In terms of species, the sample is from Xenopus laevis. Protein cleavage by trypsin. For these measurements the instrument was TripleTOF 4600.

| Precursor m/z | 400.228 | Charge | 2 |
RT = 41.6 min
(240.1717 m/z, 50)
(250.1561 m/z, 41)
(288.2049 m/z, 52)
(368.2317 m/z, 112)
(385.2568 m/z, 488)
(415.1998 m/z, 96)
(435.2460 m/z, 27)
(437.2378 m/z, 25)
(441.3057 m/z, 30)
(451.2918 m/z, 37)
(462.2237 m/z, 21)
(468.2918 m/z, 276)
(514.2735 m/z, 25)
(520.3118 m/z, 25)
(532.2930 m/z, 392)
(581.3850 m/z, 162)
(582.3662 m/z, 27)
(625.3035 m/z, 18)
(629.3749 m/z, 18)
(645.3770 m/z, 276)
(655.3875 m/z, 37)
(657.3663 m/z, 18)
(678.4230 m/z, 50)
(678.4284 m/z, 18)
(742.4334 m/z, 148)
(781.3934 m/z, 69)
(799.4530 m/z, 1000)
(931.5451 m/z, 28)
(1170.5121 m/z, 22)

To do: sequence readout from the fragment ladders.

In neutral form, the 2+ precursor at m/z 400.228 has a mass of 798.441 Da.

With water plus a proton (19.018) as the starting point, the y ladder from the C-terminus reads:
y2 288.2049: +269.1871 = a gap, perhaps L/I + R
y3 385.2568: +97.0519 = P
y4 532.2930: +147.0362 = M(+15.99)
y5 645.3770: +113.0840 = L/I
y6 742.4334: +97.0564 = P
From the final y ion to the whole peptide (MH+): 57.02 = G

From these steps alone: GPLM(+15.99)P{269.1871}. L stands for leucine or isoleucine, which have the same mass.

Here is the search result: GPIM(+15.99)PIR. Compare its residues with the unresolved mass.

- IR: calculated 269.185, observed 269.1871
Total: 798.442 Da calculated, 798.441 Da from the precursor.

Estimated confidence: 0.99
Assignments:
- 240.1717: a3
- 250.1561: b3-H2O
- 288.2049: y2
- 368.2317: y3-NH3
- 385.2568: y3
- 415.1998: b4
- 468.2918: y4-CH4SO
- 532.2930: y4
- 645.3770: y5
- 678.4284: y6-CH4SO
- 742.4334: y6
- 799.4530: p